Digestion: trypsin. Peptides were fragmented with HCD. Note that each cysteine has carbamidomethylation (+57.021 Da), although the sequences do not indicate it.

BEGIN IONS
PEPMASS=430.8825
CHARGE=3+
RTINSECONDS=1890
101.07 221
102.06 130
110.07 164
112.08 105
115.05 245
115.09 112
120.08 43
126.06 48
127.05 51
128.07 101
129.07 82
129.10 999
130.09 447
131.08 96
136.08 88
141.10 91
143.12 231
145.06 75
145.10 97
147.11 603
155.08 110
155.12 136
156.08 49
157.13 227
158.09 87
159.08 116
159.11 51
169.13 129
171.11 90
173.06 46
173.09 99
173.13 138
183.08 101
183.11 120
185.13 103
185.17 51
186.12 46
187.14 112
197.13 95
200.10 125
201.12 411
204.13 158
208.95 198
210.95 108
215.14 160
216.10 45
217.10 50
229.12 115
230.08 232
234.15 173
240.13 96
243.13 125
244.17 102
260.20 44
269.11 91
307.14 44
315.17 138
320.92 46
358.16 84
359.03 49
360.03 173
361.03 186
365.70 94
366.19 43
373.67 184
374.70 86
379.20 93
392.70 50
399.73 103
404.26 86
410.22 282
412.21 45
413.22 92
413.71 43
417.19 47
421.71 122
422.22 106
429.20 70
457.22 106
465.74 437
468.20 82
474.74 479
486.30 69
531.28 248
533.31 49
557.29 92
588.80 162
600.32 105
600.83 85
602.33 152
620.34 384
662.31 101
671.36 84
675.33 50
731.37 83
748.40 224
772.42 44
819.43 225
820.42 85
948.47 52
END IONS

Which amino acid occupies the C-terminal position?
Lysine (K)

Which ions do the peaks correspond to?
147.11 = y1 +K | 404.26 = y3 +RT | 533.31 = y4 +E | 620.34 = y5 +S | 748.40 = y6 +Q | 374.70 = y6++ | 819.43 = y7 +A | 410.22 = y7++ | 948.47 = y8 +E | 474.74 = y8++ | 531.28 = y9++ +I | 588.80 = y10++ +D | 115.05 = b2 +GG | 230.08 = b3 +D | 129.10 = y1-H2O | 130.09 = y1-NH3 | 602.33 = y5-H2O | 731.37 = y6-NH3 | 365.70 = y6-H2O++ | 366.19 = y6-NH3++ | 465.74 = y8-H2O++ | 358.16 = int DIE | 429.20 = int DIEA | 101.07 = imm. Q | 102.06 = imm. E

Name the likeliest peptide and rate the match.
GGDIEAQSERTK (almost certain)

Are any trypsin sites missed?
Total missed: 1 (after R10).

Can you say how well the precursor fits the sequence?
Computed m/z 430.8810, giving +3.5 ppm error.

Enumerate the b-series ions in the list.
b2 and b3.

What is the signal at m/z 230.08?
The peak at m/z 230.08 is b3: the first 3 residues (GGD), charge 1+.